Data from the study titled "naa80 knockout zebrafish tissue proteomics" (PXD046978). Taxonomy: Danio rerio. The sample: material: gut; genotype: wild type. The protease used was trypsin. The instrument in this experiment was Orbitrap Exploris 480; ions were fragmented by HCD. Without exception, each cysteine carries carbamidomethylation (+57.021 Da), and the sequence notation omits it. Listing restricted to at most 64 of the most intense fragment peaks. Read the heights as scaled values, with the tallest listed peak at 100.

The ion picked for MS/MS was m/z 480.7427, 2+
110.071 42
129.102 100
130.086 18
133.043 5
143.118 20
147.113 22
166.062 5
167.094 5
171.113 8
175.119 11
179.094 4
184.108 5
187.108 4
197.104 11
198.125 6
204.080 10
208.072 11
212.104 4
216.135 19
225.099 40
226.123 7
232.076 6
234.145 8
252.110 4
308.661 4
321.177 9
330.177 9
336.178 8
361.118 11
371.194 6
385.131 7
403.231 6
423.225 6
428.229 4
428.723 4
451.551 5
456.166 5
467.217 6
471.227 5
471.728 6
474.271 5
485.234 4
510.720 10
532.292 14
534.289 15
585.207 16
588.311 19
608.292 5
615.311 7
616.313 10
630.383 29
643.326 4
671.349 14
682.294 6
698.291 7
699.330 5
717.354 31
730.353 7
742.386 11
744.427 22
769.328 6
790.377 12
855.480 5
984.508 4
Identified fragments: y1 +R 175.119 | y3 +LD 403.231 | y4 +A 474.271 | y5 +N 588.311 | y6 +E 717.354 | y7 2+ +K 423.225 | b6 671.349 | b6 2+ 336.178 | y6-H2O 699.330 | b2-H2O 226.123 | b7-NH3 769.328 | a2 216.135 | precursor-H2O 2+ 471.728
Possible sequences:
#1 DKENALDR 50%
#2 DKENAIDR 50%
Mass alone cannot separate the I and L versions.
Observed mass: 959.471 Da